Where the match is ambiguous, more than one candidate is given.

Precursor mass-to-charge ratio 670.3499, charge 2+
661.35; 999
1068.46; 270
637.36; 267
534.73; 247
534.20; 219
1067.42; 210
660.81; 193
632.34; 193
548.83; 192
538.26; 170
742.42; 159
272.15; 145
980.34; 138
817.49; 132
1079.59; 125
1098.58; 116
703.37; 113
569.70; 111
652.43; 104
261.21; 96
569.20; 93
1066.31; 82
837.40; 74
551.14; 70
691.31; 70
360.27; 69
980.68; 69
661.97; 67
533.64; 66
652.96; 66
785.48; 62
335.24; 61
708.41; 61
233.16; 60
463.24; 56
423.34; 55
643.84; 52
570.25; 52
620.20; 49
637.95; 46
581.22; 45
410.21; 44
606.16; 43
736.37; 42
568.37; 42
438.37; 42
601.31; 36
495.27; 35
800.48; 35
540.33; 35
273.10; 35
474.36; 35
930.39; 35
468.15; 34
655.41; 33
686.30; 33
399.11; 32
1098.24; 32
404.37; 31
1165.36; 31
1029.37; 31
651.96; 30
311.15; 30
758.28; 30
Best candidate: LFVYNAGTEAVR
Conf.: 99%
Modified residues: none; Calculated monoisotopic mass: 1338.6932 Da; Mass error: -5.9 ppm; Intensity explained: 39%; Bond coverage: 6 of 11; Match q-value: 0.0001; Protein match: PDZ GRASP-type domain-containing protein (AB1Y20_023431, A0AB34JDS7); Neutral mass: 1338.685 Da; Residues whose order the peaks leave open: L1-F2, G7-T8, E9-R12
Identified fragments: 661.35 p-H2O++ | 637.36 b5 | 632.34 y6 | 980.34 y9 | 817.49 y8 | 1079.59 y10 | 703.37 y7 | 261.21 b2 | 691.31 b6-NH3 | 360.27 b3 | 708.41 b6 | 233.16 a2 | 495.27 a4 | 800.48 y8-NH3 | 540.33 y10++ | 474.36 y4 | 686.30 y7-NH3

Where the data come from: Sampled organism(s): Prymnesium parvum. Sample conditions: strain: 12B1; material: lyophilized cell pellet; extract: tryptic peptides (urea/SDS lysate). Protease for the digest: trypsin. Acquisition details: instrument Orbitrap Fusion, fragmentation CID. Fragment masses are of low resolution, good to about 0.5 m/z.